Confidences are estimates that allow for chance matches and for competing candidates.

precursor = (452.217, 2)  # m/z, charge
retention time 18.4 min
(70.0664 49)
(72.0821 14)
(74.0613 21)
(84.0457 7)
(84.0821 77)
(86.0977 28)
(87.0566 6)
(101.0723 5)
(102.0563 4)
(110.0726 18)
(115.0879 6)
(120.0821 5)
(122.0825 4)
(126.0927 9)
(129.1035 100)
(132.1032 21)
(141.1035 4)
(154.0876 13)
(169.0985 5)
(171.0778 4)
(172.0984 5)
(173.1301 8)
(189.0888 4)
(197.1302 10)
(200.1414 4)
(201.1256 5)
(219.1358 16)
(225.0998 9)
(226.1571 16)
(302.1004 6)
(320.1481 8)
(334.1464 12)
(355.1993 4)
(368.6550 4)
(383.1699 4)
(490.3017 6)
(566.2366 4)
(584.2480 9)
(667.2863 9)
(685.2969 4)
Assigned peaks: imm(T) (74.0613); imm(L/I) (86.0977); imm(N) (87.0566); imm(H) (110.0726); y1 (132.1032); y2-H2O (201.1256); y2 (219.1358); b2 (225.0998); b7-H2O 2+ (334.1464); b4 (383.1699); b6-H2O (566.2366); b6 (584.2480); b7-H2O (667.2863); b7 (685.2969)
Putative IDs:
#1 HSASSNTSL | firm, 99%
Protein: SH3KBP1-binding protein 1 (SHKBP1, Q8TBC3)
Residues: 633-641
Measured neutral mass: 902.419 Da
Order not fixed by the main ion series: H1-S2, A3-S4, S5-N6

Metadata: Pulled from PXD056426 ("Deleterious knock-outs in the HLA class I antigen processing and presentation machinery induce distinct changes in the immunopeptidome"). Sample source (organism): Homo sapiens. Digestion enzyme: none used. Fragment spectra were generated by HCD and measured on Q Exactive HF.